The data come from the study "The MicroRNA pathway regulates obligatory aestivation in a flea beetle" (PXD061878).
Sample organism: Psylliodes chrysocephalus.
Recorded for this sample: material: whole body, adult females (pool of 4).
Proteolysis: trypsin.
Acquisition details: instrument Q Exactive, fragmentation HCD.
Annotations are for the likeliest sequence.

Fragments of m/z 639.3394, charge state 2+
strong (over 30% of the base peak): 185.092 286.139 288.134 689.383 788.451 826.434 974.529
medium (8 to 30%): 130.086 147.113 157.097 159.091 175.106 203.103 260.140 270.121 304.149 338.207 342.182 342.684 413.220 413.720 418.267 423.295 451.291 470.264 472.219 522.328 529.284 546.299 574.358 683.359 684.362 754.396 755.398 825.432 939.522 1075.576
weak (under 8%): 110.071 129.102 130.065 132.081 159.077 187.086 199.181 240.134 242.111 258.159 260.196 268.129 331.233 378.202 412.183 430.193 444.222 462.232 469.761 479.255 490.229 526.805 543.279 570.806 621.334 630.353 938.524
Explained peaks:
ion	m/z
y1 +K	147.113
y2 +L	260.196
y3 +A	331.233
y4 +S	418.267
y6 +GV	574.358
y7 +N(+0.98)	689.383
y8 +V	788.451
y9 +W	974.529
y10 +T	1075.576
b2 +TT	203.103
b3 +T	304.149
b4 +W	490.229
y1-H2O	129.102
y1-NH3	130.086
y9-NH3 2+	479.255
y10-H2O 2+	529.284
b2-H2O	185.092
b3-H2O	286.139
b4-H2O	472.219
a2	175.106
a4	462.232
GV internal	157.097
SA internal	159.077
TW-CO internal	260.140
TW-H2O internal	270.121
TW internal	288.134
imm. W	159.091
Peptide call: TTTWVN(+0.98)GVSALK
How sure: firm
Mods: deamidation on N6; Calculated monoisotopic mass: 1276.6663 Da; Precursor mass error: -1.6 ppm; Share of listed intensity explained: 58%; Bonds covered: 9 of 11; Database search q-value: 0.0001; Protein match: Ferritin (PSYICH_LOCUS2636, A0A9P0CF50); Species: Psylliodes chrysocephalus; Neutral mass: 1276.664 Da; Stretches of unproven order: G7-V8